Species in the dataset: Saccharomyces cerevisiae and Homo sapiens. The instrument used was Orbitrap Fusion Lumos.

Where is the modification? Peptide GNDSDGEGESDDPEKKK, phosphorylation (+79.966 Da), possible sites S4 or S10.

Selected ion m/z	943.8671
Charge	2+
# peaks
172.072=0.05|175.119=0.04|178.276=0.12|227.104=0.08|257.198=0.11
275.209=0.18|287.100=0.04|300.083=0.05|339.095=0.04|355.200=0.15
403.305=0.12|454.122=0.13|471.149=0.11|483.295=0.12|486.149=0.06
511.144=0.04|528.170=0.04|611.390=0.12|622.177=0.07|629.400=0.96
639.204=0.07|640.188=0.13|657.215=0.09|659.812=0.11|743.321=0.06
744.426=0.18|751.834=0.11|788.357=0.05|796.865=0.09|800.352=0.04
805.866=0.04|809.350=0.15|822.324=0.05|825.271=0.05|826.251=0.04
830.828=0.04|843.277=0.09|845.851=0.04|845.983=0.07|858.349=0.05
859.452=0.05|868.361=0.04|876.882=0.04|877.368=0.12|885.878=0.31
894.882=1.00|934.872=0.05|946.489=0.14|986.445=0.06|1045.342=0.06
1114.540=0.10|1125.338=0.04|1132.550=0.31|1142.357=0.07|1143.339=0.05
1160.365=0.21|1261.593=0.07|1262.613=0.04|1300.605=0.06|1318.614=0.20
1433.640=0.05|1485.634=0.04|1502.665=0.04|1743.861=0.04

On the basis of y8 at 946.489, y10 at 1132.550 and y12 at 1318.614, the site that fits is S4, not S10. Modified at S4: GNDS[+79.9663]DGEGESDDPEKKK.

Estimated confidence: almost certain, 99%
Ions assigned:
172.072 → b2
227.104 → internal-PE
257.198 → y2-H2O
275.209 → y2
287.100 → b3
355.200 → internal-PEK
403.305 → y3
471.149 → b5-H3PO4
483.295 → internal-PEKK
528.170 → b6-H3PO4
611.390 → y5-H2O
629.400 → y5
657.215 → b7-H3PO4
659.812 → y12^2+
744.426 → y6
751.834 → y14-H3PO4^2+
809.350 → y15-H3PO4^2+
843.277 → b9-H3PO4
858.349 → y15^2+
859.452 → y7
894.882 → parent-H3PO4^2+
934.872 → parent-H2O^2+
946.489 → y8
1045.342 → b11-H3PO4
1114.540 → y10-H2O
1132.550 → y10
1160.365 → b12-H3PO4
1261.593 → y11
1262.613 → y11 iso1
1300.605 → y12-H2O
1318.614 → y12
1433.640 → y13
1502.665 → y14-H3PO4